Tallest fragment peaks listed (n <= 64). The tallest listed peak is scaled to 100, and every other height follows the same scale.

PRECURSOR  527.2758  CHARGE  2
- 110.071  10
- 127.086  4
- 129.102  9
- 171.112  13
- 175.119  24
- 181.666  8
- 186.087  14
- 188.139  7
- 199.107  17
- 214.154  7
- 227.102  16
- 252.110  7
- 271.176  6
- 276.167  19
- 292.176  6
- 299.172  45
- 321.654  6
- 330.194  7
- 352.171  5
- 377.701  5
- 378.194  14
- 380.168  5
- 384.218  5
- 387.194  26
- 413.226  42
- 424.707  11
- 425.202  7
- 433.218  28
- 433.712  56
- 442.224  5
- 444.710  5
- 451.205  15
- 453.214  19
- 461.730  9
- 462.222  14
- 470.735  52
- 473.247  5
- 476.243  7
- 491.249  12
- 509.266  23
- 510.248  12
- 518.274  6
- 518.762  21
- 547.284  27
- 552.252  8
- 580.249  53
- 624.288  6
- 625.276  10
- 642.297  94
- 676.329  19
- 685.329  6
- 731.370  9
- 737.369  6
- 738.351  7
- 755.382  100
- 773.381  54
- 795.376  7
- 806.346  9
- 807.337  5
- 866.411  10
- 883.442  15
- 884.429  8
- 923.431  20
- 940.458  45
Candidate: LGQLNDHTR
Match probability: 99%
Modified residues: none
Elemental formula: C43H72N16O15
Monoisotopic mass: 1052.5363 Da
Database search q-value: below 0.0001
Protein: Possible bifunctional enzyme long-chain acyl-CoA synthase and lipase (Rv1683, O33185)
Organism: Mycobacterium tuberculosis
What each peak is:
mz,ion
110.071,Imm-H
171.112,b2
175.119,y1
186.087,int. GQ
271.176,a3
276.167,y2
299.172,b3
321.654,y5(2+)
378.194,y6(2+)
413.226,y3
433.218,y7-H2O(2+)
433.712,y7-NH3(2+)
442.224,y7(2+)
461.730,y8-H2O(2+)
462.222,y8-NH3(2+)
470.735,y8(2+)
510.248,y4-H2O
518.274,precursor-H2O(2+)
518.762,precursor-NH3(2+)
625.276,y5-NH3
642.297,y5
737.369,y6-H2O
738.351,y6-NH3
755.382,y6
866.411,y7-NH3
883.442,y7
923.431,y8-NH3
940.458,y8

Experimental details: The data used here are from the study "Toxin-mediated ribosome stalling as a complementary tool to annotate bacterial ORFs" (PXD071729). Material from Mycobacterium tuberculosis H37Rv was analysed. Enzyme: trypsin. Analysis was carried out on Orbitrap Eclipse.